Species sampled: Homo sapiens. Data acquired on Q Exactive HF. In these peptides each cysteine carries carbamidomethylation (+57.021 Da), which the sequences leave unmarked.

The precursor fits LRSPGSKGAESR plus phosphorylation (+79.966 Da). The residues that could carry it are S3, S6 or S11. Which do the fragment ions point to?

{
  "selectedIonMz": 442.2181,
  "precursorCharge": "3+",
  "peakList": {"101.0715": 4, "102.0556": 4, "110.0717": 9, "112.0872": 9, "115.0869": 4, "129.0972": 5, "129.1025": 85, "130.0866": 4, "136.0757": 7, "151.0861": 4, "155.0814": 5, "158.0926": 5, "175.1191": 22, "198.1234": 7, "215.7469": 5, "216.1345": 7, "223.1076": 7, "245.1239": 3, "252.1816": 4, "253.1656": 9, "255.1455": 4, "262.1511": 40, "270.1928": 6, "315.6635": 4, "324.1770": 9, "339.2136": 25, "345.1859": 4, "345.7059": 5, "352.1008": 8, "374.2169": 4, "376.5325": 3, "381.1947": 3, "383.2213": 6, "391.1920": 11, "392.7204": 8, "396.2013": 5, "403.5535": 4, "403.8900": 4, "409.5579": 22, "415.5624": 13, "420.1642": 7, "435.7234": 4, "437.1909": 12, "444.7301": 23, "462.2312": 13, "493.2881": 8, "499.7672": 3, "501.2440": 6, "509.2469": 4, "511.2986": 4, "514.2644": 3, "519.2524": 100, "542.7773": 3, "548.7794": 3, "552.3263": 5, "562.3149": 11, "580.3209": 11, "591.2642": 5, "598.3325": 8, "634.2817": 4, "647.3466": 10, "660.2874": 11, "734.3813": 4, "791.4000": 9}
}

The modification is located at S3, i.e. LRS(ph)PGSKGAESR. Checked against b(3) at 437.1909, y(9)^2 at 444.7301 and y(8) at 791.4000: S3 fits, no fit for S6. On the basis of y(2) at 262.1511, y(9)^2 at 444.7301 and y(5) at 519.2524, the site that fits is S3, not S11.

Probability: 99%
Annotated peaks: y(1) +R (175.12); y(2) +S (262.15); y(3) +E (391.19); y(4) +A (462.23); y(5) +G (519.25); y(6) +K (647.35); y(6)^2 (324.18); y(7) +S (734.38); y(8) +G (791.40); y(8)^2 (396.20); y(9)^2 +P (444.73); b(2) +LR (270.19); b(3) +S(ph) (437.19); b(5) +PG (591.26); y(1)-17 (158.09); y(2)-17 (245.12); y(4)-17^2 (223.11); y(5)-18 (501.24); y(6)-17^2 (315.66); y(9)-18^2 (435.72); b(2)-18 (252.18); b(2)-17 (253.17); b(3)-98 (339.21); b(3)-17 (420.16); b(5)-98 (493.29); b(6)-98 (580.32); b(6)-18 (660.29); b(8)-98^2 (383.22); precursor-98^3 (409.56); int PG (155.08); int SK-18 (198.12); int SK (216.13); immonium E (102.06); immonium R-17 (112.09)